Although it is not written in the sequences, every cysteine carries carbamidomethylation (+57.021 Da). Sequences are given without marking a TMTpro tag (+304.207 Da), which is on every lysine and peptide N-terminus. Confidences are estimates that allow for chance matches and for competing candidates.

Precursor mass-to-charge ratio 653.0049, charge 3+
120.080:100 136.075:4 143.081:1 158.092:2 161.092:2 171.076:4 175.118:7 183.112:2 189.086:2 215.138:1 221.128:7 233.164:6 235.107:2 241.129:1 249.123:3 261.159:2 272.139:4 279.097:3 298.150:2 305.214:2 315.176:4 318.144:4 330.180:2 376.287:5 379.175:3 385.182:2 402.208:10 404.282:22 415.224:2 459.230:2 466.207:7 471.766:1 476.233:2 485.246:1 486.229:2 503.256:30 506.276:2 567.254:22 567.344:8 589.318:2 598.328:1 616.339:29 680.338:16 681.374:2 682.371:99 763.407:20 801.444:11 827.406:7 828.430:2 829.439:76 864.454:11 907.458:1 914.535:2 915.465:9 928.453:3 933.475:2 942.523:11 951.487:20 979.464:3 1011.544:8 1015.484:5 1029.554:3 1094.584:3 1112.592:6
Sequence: VYDFLSTFITSGM[Oxidation]R, probability 0.99
Elemental formula: C83[13C]7H138N18[15N]2O26S
Mass error: -3.0 ppm
Matched intensity: 91%
Backbone bonds with an ion: 12 of 13
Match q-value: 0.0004
Species: Homo sapiens
Precursor neutral mass: 1955.993 Da
Ions assigned:
120.080 100 imm(F)
136.075 4 imm(Y)
143.081 1 ?
158.092 2 y1-NH3
161.092 2 internal-ST-CO
171.076 4 internal-ST-H2O
175.118 7 y1
183.112 2 ?
189.086 2 internal-ST
215.138 1 internal-IT
221.128 7 internal-TF-CO
233.164 6 internal-FL-CO
235.107 2 ?
241.129 1 ?
249.123 3 internal-TF
261.159 2 internal-FL
272.139 4 ?
279.097 3 internal-YD
298.150 2 ?
305.214 2 cleaved tag
315.176 4 y3-CH4SO
318.144 4 ?
330.180 2 ?
376.287 5 a1
379.175 3 y3
385.182 2 ?
402.208 10 y4-CH4SO
404.282 22 b1
415.224 2 ?
459.230 2 ?
466.207 7 y4
471.766 1 ?
476.233 2 ?
485.246 1 ?
486.229 2 ?
503.256 30 y5-CH4SO
506.276 2 ?
567.254 22 y5
567.344 8 b2
589.318 2 ?
598.328 1 ?
616.339 29 y6-CH4SO
680.338 16 y6
681.374 2 ?
682.371 99 b3
763.407 20 y7-CH4SO
801.444 11 a4
827.406 7 y7
828.430 2 ?
829.439 76 b4
864.454 11 y8-CH4SO
907.458 1 ?
914.535 2 ?
915.465 9 ?
928.453 3 y8
933.475 2 ?
942.523 11 b5
951.487 20 y9-CH4SO
979.464 3 ?
1011.544 8 b6-H2O
1015.484 5 y9
1029.554 3 b6
1094.584 3 ?
1112.592 6 b7-H2O

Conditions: Origin (species): Homo sapiens. Protein digestion was performed with trypsin. Fragmentation was carried out by HCD, with Orbitrap Exploris 480 as the instrument.